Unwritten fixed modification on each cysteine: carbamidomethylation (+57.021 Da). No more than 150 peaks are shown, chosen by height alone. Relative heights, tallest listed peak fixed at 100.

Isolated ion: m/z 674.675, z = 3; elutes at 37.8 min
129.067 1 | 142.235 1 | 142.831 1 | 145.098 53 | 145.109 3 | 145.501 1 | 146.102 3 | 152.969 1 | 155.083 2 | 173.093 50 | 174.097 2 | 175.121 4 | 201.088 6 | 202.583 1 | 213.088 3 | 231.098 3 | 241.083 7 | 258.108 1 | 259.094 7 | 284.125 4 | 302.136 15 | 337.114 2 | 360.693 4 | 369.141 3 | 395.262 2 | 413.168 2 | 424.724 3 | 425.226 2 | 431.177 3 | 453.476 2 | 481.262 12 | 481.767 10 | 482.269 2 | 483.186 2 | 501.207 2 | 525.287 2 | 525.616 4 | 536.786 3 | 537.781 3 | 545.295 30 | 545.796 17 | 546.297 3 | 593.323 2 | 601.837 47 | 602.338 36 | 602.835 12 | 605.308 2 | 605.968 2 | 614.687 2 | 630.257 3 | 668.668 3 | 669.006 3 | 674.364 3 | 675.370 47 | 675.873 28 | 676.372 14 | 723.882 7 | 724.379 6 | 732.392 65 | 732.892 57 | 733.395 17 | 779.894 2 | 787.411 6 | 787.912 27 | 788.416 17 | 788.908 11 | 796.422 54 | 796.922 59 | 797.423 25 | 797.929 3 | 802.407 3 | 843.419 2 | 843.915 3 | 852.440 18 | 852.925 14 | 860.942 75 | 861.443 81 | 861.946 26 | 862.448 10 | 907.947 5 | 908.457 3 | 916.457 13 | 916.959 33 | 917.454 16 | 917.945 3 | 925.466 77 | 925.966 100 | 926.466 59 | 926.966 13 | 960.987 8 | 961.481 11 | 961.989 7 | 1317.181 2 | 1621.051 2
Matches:
#1 TAEEQNFLQLQTSRSNR (prob. 0.99)
PTMs: none | Elemental formula: C83H136N28O31 | Calculated mass: 2020.9926 Da | Intensity explained: 87% | Backbone bonds with an ion: 11 of 16 | Species: Homo sapiens
Peaks accounted for:
| m/z | ion |
|---|---|
| 145.098 | a2+ |
| 146.102 | a2+ iso1 |
| 155.083 | b2-H2O+ |
| 173.093 | b2+ |
| 174.097 | b2+ iso1 |
| 175.121 | y1+ |
| 201.088 | int(AE) |
| 231.098 | int(EE-CO) |
| 241.083 | int(EE-H2O) |
| 258.108 | int(EQ) |
| 259.094 | int(EE) |
| 284.125 | b3-H2O+ |
| 302.136 | b3+ |
| 360.693 | y6++ |
| 413.168 | b4-H2O+ |
| 424.724 | y7++ |
| 425.226 | y7++ iso1 |
| 431.177 | b4+ |
| 481.262 | y8++ |
| 481.767 | y8++ iso1 |
| 482.269 | y8++ iso2 |
| 536.786 | y9-NH3++ |
| 545.295 | y9++ |
| 545.796 | y9++ iso1 |
| 546.297 | y9++ iso2 |
| 593.323 | y10-NH3++ |
| 601.837 | y10++ |
| 602.338 | y10++ iso1 |
| 602.835 | y10++ iso2 |
| 668.668 | precursor-H2O+++ |
| 669.006 | precursor-H2O+++ iso1 |
| 723.882 | y12-NH3++ |
| 724.379 | y12-NH3++ iso1 |
| 732.392 | y12++ |
| 732.892 | y12++ iso1 |
| 733.395 | y12++ iso2 |
| 787.411 | y13-H2O++ |
| 787.912 | y13-NH3++ |
| 788.416 | y13-NH3++ iso1 |
| 796.422 | y13++ |
| 796.922 | y13++ iso1 |
| 797.423 | y13++ iso2 |
| 797.929 | y13++ iso3 |
| 852.440 | y14-NH3++ |
| 860.942 | y14++ |
| 861.443 | y14++ iso1 |
| 861.946 | y14++ iso2 |
| 862.448 | y14++ iso3 |
| 916.457 | y15-H2O++ |
| 916.959 | y15-NH3++ |
| 917.454 | y15-NH3++ iso1 |
| 925.466 | y15++ |
| 925.966 | y15++ iso1 |
| 926.466 | y15++ iso2 |
| 926.966 | y15++ iso3 |
| 960.987 | y16++ |
| 961.481 | y16++ iso1 |
| 961.989 | y16++ iso2 |

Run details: Sample: Homo sapiens. The protease here was trypsin. For these spectra the fragmentation method was HCD.